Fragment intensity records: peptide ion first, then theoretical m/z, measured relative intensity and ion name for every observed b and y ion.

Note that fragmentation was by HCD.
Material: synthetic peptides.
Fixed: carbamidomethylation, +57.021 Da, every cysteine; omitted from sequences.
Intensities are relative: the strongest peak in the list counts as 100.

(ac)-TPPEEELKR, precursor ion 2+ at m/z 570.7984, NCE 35
#1 175.119/12 (y1)
#2 303.214/1 (y2)
#3 402.217/1 (y6^2+)
#4 416.298/4 (y3)
#5 450.743/49 (y7^2+)
#6 499.269/100 (y8^2+)
#7 545.341/4 (y4)
#8 674.383/11 (y5)
#9 803.426/12 (y6)
#10 900.479/52 (y7)
#11 997.531/5 (y8)

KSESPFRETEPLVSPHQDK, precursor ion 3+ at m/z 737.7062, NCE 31
#1 147.113/36 (y1)
#2 173.092/9 (b3^2+)
#3 216.134/14 (b2)
#4 262.140/9 (y2)
#5 345.177/5 (b3)
#6 390.198/18 (y3)
#7 510.777/14 (y9^2+)
#8 527.257/23 (y4)
#9 596.286/36 (b10^2+)
#10 624.310/45 (y5)
#11 644.812/27 (b11^2+)
#12 701.354/23 (b12^2+)
#13 711.342/55 (y6)
#14 810.410/27 (y7)
#15 890.455/23 (y15^2+)
#16 911.460/14 (b16^2+)
#17 923.495/14 (y8)
#18 933.971/27 (y16^2+)
#19 961.474/9 (b8)
#20 975.489/9 (b17^2+)
#21 998.492/41 (y17^2+)
#22 1020.547/32 (y9)
#23 1033.003/18 (b18^2+)
#24 1042.008/100 (y18^2+)
#25 1062.521/18 (b9)
#26 1191.564/23 (b10)

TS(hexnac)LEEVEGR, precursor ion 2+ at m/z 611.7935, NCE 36
#1 175.119/27 (y1)
#2 232.140/84 (y2)
#3 361.183/21 (y3)
#4 460.251/61 (y4)
#5 589.294/100 (y5)
#6 718.337/83 (y6)
#7 831.421/57 (y7)

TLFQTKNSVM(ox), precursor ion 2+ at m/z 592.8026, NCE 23
#1 166.053/87 (y1)
#2 215.139/70 (b2)
#3 265.122/8 (y2)
#4 352.154/2 (y3)
#5 362.207/20 (b3)
#6 412.203/4 (y7^2+)
#7 460.745/5 (b8^2+)
#8 466.197/4 (y4)
#9 485.737/100 (y8^2+)
#10 490.266/10 (b4)
#11 510.280/2 (b9^2+)
#12 542.279/6 (y9^2+)
#13 591.314/8 (b5)
#14 594.292/20 (y5)
#15 695.339/62 (y6)
#16 719.409/2 (b6)
#17 823.398/50 (y7)
#18 833.452/4 (b7)
#19 920.484/12 (b8)
#20 970.466/94 (y8)
#21 1019.552/51 (b9)

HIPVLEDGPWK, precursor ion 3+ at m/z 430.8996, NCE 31
#1 147.113/25 (y1)
#2 215.626/2 (y3^2+)
#3 244.137/3 (y4^2+)
#4 251.150/100 (b2)
#5 333.192/12 (y2)
#6 348.203/3 (b3)
#7 430.245/14 (y3)
#8 447.271/75 (b4)
#9 487.266/49 (y4)
#10 560.355/16 (b5)
#11 602.293/32 (y5)
#12 731.336/29 (y6)
#13 844.420/6 (y7)

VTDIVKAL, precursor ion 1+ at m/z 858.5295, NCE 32
#1 201.123/22 (b2)
#2 316.150/97 (b3)
#3 331.234/56 (y3)
#4 429.234/100 (b4)
#5 430.302/18 (y4)
#6 528.303/28 (b5)
#7 543.386/3 (y5)
#8 656.398/3 (b6)
#9 727.435/43 (b7)